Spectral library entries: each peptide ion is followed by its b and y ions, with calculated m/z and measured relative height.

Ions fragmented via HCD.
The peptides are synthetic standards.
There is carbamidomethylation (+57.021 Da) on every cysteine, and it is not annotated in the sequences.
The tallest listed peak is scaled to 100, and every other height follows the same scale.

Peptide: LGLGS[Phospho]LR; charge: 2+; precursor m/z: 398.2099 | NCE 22
171.113 | 31 = b2
175.119 | 3 = y1
284.197 | 5 = b3
288.203 | 8 = y2
313.157 | 28 = y5(2+)
341.668 | 3 = y6(2+)
455.201 | 3 = y3
512.223 | 26 = y4
625.307 | 32 = y5
682.328 | 100 = y6

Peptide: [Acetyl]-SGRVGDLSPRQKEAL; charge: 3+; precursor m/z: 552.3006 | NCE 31
132.102 | 19 = y1
203.139 | 22 = y2
307.648 | 1 = b6(2+)
343.172 | 4 = b3
364.190 | 1 = b7(2+)
407.706 | 6 = b8(2+)
421.248 | 10 = y7(2+)
460.277 | 1 = y4
464.764 | 7 = y8(2+)
499.262 | 18 = b5
521.306 | 49 = y9(2+)
534.283 | 6 = b10(2+)
588.335 | 1 = y5
598.313 | 8 = b11(2+)
607.330 | 14 = y11(2+)
614.289 | 100 = b6
656.865 | 3 = y12(2+)
662.360 | 42 = b12(2+)
726.881 | 45 = b13(2+)
727.373 | 52 = b7
762.400 | 16 = b14(2+)
814.405 | 8 = b8
841.489 | 12 = y7
928.521 | 3 = y8

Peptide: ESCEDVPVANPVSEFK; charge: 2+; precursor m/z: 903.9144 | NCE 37
147.113 | 8 = y1
217.082 | 11 = b2
294.181 | 24 = y2
377.113 | 19 = b3
423.224 | 6 = y3
506.155 | 5 = b4
510.256 | 42 = y4
609.324 | 5 = y5
621.182 | 9 = b5
706.377 | 100 = y6
720.250 | 2 = b6
820.420 | 21 = y7
891.457 | 23 = y8
990.525 | 6 = y9
1087.578 | 93 = y10
1186.647 | 5 = y11
1301.674 | 4 = y12
1430.716 | 1 = y13

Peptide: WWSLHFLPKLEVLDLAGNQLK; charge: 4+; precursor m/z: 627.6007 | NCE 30
147.113 | 7 = y1
260.197 | 6 = y2
315.682 | 8 = y6(2+)
372.224 | 6 = y7(2+)
373.166 | 8 = b2
388.255 | 4 = y3
429.208 | 4 = b6(2+)
460.198 | 3 = b3
502.298 | 9 = y4
559.320 | 100 = y5
588.987 | 6 = b14(3+)
598.324 | 7 = b9(2+)
630.357 | 97 = y6
654.866 | 3 = b10(2+)
683.402 | 1 = y18(3+)
710.341 | 5 = b5
719.388 | 8 = b11(2+)
743.441 | 27 = y7
768.922 | 9 = b12(2+)
774.439 | 5 = y20(3+)
787.763 | 3 = b20(3+)
825.464 | 6 = b13(2+)
857.409 | 8 = b6
858.468 | 37 = y8
882.977 | 54 = b14(2+)
939.519 | 5 = b15(2+)
970.493 | 21 = b7
1067.546 | 1 = b8
1070.620 | 3 = y10
1199.663 | 1 = y11
1312.747 | 2 = y12

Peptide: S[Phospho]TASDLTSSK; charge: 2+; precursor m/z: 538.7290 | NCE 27
147.113 | 6 = y1
234.145 | 4 = y2
269.053 | 6 = b2
321.177 | 11 = y3
340.090 | 3 = b3
404.706 | 5 = y8(2+)
422.225 | 15 = y4
535.309 | 13 = y5
650.336 | 18 = y6
737.368 | 100 = y7
808.405 | 44 = y8
909.452 | 11 = y9

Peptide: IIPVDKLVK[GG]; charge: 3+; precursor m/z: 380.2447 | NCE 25
227.175 | 32 = b2
261.156 | 35 = y1
360.224 | 13 = y2
456.779 | 100 = y7(2+)
473.308 | 5 = y3
513.321 | 1 = y8(2+)
601.403 | 3 = y4
716.430 | 44 = y5
815.499 | 22 = y6
912.551 | 1 = y7

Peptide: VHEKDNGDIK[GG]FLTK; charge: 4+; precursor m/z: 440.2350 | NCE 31
147.113 | 50 = y1
237.135 | 56 = b2
248.160 | 100 = y2
254.660 | 6 = y4(2+)
305.153 | 2 = b5(2+)
361.245 | 51 = y3
366.177 | 14 = b3
417.542 | 3 = b10(3+)
432.271 | 3 = y6(2+)
448.199 | 94 = b8(2+)
494.272 | 3 = b4
504.741 | 25 = b9(2+)
508.313 | 100 = y4
518.295 | 10 = y8(2+)
553.621 | 5 = y13(3+)
609.299 | 5 = b5
625.810 | 3 = b10(2+)
699.344 | 3 = b11(2+)
750.451 | 6 = y5
895.390 | 28 = b8
1008.474 | 7 = b9

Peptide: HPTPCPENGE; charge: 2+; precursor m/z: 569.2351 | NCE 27
148.060 | 24 = y1
205.082 | 34 = y2
235.119 | 15 = b2
319.125 | 18 = y3
336.167 | 9 = b3
410.176 | 5 = b7(2+)
495.709 | 18 = b9(2+)
545.220 | 31 = y5
593.250 | 100 = b5
802.304 | 7 = y7
819.345 | 32 = b7
933.388 | 33 = b8
990.410 | 11 = b9

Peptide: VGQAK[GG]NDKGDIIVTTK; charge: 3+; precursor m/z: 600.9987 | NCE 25
147.113 | 5 = y1
157.097 | 10 = b2
248.160 | 3 = y2
285.156 | 12 = b3
349.208 | 5 = y3
356.193 | 4 = b4
448.277 | 6 = y4
478.251 | 6 = b8(2+)
487.798 | 5 = y9(2+)
561.361 | 10 = y5
564.276 | 10 = b10(2+)
598.331 | 4 = b5
602.333 | 11 = y11(2+)
620.818 | 5 = b11(2+)
674.445 | 4 = y6
677.360 | 4 = b12(2+)
723.402 | 22 = y12(2+)
726.894 | 5 = b13(2+)
758.920 | 61 = y13(2+)
822.949 | 27 = y14(2+)
827.401 | 4 = b7
846.493 | 16 = y8
851.460 | 100 = y15(2+)
955.496 | 3 = b8

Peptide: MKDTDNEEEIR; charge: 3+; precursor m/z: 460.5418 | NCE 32
175.119 | 59 = y1
260.143 | 9 = b2
288.203 | 86 = y2
296.126 | 2 = b5(2+)
375.170 | 7 = b3
417.246 | 92 = y3
417.669 | 2 = b7(2+)
476.217 | 8 = b4
546.288 | 100 = y4
591.244 | 26 = b5
624.789 | 11 = y10(2+)
675.331 | 31 = y5
705.287 | 12 = b6
789.374 | 6 = y6
834.330 | 6 = b7
904.401 | 2 = y7
963.372 | 1 = b8
1005.448 | 3 = y8
1120.475 | 4 = y9